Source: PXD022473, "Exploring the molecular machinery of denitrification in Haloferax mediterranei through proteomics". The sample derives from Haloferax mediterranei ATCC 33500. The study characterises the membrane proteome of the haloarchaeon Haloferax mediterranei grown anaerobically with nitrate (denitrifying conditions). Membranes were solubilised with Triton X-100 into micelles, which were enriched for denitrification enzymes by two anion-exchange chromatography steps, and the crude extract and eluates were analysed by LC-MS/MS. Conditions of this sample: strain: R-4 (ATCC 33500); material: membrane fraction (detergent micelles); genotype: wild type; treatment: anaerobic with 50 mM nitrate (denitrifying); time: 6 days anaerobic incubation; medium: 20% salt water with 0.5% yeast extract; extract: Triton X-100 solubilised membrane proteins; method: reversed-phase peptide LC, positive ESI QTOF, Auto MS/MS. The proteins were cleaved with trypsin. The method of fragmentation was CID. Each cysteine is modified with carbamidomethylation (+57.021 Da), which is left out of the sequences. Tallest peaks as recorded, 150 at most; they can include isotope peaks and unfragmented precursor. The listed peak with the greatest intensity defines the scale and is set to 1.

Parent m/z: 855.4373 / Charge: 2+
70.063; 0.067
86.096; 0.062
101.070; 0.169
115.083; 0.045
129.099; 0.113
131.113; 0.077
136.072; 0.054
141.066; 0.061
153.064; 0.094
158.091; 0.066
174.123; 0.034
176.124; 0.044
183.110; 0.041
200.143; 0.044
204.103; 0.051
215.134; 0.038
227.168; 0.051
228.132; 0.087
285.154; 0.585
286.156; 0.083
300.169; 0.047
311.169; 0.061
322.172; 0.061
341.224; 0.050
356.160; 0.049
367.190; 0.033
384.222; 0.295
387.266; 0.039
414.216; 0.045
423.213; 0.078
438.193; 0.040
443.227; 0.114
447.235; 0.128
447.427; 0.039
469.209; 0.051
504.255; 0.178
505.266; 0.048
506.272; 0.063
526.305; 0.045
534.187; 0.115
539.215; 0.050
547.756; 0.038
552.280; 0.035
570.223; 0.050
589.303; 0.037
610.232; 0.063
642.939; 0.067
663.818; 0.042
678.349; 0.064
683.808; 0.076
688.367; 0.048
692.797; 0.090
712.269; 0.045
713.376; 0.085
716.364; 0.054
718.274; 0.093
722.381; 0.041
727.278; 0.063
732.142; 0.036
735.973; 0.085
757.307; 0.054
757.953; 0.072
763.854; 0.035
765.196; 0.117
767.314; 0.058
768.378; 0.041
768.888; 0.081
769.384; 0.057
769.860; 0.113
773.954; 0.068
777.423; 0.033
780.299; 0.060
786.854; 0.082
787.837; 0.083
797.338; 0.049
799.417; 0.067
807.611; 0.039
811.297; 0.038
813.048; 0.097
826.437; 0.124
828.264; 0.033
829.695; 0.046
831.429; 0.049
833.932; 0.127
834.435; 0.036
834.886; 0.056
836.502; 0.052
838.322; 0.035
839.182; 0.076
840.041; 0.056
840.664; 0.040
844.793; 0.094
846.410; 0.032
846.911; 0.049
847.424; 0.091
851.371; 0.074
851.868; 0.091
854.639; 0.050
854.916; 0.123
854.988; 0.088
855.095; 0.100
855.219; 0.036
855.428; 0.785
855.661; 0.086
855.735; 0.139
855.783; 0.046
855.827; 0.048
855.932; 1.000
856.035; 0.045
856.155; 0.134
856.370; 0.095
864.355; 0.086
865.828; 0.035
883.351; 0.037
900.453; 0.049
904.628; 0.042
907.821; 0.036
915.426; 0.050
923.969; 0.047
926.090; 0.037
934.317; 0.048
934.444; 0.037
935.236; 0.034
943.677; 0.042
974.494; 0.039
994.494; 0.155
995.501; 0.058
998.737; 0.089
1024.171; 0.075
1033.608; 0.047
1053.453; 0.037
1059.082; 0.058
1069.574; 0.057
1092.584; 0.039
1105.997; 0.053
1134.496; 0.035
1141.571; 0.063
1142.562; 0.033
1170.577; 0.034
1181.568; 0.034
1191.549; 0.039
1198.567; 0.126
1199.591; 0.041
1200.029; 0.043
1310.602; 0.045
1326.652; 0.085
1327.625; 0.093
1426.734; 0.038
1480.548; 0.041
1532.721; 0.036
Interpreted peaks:
y3 +HYK	447.235
y4 +G	504.255
y7 +DVL	831.429
y8 +Y	994.494
y9 +F	1141.571
y10 +G	1198.567
y11 +Q	1326.652
y11++	663.818
b2 +(+43.01)-LQ	285.154
b3 +V	384.222
b6 +QGF	716.364
y10-NH3	1181.568
y13-H2O++	768.378
y13-NH3++	768.888
b3-NH3	367.190
b5-NH3	552.280
a1	129.099
precursor-H2O++	846.410
precursor-NH3++	846.911
precursor++	855.428
immonium L/I	86.096
immonium Q	101.070
b2 iso1	286.156
y13-NH3++ iso1	769.384
y8 iso1	995.501
Best candidate: (+43.01)-LQVQGFYDVLGHYK (confidence 0.85)
Modifications: carbamylation on the N-terminus | Explained intensity: 29% | Cleavages seen: 8 of 13 | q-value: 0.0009 | Measured neutral mass: 1708.860 Da | Order not shown by the fragments: L1-Q2, D8-L10, H12-K14